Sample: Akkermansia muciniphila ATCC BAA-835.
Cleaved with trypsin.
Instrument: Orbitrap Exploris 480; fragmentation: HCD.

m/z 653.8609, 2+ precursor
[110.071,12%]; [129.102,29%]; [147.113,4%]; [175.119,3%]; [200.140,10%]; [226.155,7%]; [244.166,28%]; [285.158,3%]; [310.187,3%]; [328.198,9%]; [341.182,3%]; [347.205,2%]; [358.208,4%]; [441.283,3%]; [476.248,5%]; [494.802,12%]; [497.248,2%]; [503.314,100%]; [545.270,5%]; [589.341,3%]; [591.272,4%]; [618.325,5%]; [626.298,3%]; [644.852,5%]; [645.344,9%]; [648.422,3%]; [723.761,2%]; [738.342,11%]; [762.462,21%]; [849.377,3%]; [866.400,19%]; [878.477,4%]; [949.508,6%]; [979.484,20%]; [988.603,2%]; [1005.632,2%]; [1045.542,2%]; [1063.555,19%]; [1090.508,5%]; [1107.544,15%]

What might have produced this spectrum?
EGDPPRLIANPK, almost certain, 99%

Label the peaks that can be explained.
y1-18 129.102
y1 147.113
y2-18 226.155
y2 244.166
y3-17 341.182
y3 358.208
y9-17(2+) 494.802
y9(2+) 503.314
y11(2+) 589.341
p-18(2+) 644.852
p-17(2+) 645.344
int PPRLIA 648.422
b8 878.477
b9 949.508
y9-17 988.603
y9 1005.632
b10-18 1045.542
b10 1063.555
Another precursor seems to contribute: AKQIQFDETAR/2 at m/z 653.84, with y1 175.119, b2 200.140, b3 328.198, y3 347.205, b4 441.283, y4 476.248, y5 591.272, y6 738.342, y7 866.400, y8 979.484, y9 1107.544